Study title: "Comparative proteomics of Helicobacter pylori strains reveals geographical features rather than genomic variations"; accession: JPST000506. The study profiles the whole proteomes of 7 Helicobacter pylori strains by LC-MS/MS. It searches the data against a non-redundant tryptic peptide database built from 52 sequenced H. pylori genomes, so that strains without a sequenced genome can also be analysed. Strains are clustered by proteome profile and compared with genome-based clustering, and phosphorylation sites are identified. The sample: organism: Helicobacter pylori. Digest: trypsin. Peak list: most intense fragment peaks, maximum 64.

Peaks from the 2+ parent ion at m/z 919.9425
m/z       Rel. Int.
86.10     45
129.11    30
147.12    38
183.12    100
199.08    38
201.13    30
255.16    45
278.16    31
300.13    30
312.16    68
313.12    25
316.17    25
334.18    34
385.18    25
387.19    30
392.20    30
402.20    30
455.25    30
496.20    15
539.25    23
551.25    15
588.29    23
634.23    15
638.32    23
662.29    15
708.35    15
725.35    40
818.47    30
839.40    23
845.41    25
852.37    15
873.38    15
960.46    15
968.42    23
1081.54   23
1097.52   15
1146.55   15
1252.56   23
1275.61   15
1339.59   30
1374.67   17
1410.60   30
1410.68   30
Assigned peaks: y2 +MK at 278.16, y3 +N at 392.20, y4 +F at 539.25, y5 +V at 638.32, y6 +S at 725.35, y7 +N at 839.40, y8 +E at 968.42, y9 +L at 1081.54, y12 +NGS at 1339.59, y13 +A at 1410.68, b2 +LS at 201.13, y6-NH3 at 708.35, b2-H2O at 183.12, b3-H2O at 312.16, b11-NH3 at 1097.52, internal SEVA at 387.19
Call: LSEVANGSLENSVFNMK
Probability: 99%
Elemental formula: C78H127N21O28S | Calculated monoisotopic mass: 1837.8880 Da | Explained intensity: 44% | Bond coverage: 11 of 16 | Taxon: Helicobacter pylori | Observed mass: 1837.870 Da | Order taken from the database: L1-S2, E3-V4, N6-S8, M16-K17